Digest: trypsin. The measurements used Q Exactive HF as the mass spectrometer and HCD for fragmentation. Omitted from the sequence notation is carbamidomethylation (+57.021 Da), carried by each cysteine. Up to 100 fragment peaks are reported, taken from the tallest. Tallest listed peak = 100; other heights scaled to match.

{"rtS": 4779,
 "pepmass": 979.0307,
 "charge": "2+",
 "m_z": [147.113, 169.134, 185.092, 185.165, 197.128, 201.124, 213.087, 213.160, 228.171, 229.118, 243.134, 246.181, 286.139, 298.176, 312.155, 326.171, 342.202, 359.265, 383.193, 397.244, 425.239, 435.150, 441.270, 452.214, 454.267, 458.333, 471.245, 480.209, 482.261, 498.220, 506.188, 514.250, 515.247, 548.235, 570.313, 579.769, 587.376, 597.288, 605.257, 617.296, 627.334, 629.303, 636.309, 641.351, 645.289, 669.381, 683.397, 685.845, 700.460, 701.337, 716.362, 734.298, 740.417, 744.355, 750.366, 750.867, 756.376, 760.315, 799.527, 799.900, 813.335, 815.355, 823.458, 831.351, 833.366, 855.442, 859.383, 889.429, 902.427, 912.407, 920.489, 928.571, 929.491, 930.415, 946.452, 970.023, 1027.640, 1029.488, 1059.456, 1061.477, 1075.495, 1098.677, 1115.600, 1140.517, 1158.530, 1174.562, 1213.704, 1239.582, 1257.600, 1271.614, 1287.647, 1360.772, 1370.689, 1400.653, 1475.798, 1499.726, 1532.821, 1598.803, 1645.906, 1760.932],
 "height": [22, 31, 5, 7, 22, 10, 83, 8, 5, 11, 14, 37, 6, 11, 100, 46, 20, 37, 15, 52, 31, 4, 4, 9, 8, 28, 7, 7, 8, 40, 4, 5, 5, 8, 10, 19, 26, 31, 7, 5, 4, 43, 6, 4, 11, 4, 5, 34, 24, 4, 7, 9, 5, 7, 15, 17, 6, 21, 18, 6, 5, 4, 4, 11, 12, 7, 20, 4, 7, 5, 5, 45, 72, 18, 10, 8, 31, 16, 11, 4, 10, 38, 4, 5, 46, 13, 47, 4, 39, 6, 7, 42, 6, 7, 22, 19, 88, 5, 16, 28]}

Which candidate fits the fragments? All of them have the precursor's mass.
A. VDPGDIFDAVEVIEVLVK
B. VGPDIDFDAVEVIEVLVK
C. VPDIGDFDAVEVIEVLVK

Result: C, VPDIGDFDAVEVIEVLVK. Counting the matched b and y ions gives 26 for A, 25 for B and 32 for C.

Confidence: 0.99
Assignments:
147.113	y1
246.181	y2
359.265	y3
458.333	y4
587.376	y5
700.460	y6
799.527	y7
928.571	y8
1027.640	y9
1098.677	y10
1213.704	y11
1360.772	y12
1475.798	y13
1532.821	y14
1645.906	y15
823.458	y15++
1760.932	y16
929.491	y17++
197.128	b2
312.155	b3
425.239	b4
482.261	b5
597.288	b6
744.355	b7
859.383	b8
930.415	b9
1029.488	b10
1158.530	b11
1257.600	b12
1370.689	b13
1499.726	b14
1598.803	b15
228.171	y2-H2O
920.489	y17-H2O++
912.407	b9-H2O
1140.517	b11-H2O
1239.582	b12-H2O
169.134	a2
397.244	a4
454.267	a5
716.362	a7
902.427	a9
970.023	precursor-H2O++
185.092	PD-CO internal
185.165	VI-CO internal
201.124	DI-CO internal
213.087	PD internal
213.160	VI internal
229.118	DI internal
243.134	IE internal
286.139	DIG internal
326.171	PDI internal
342.202	EVI internal
383.193	PDIG internal
435.150	GDFD internal
441.270	VEVI internal
471.245	EVIE internal
498.220	PDIGD internal
645.289	PDIGDF internal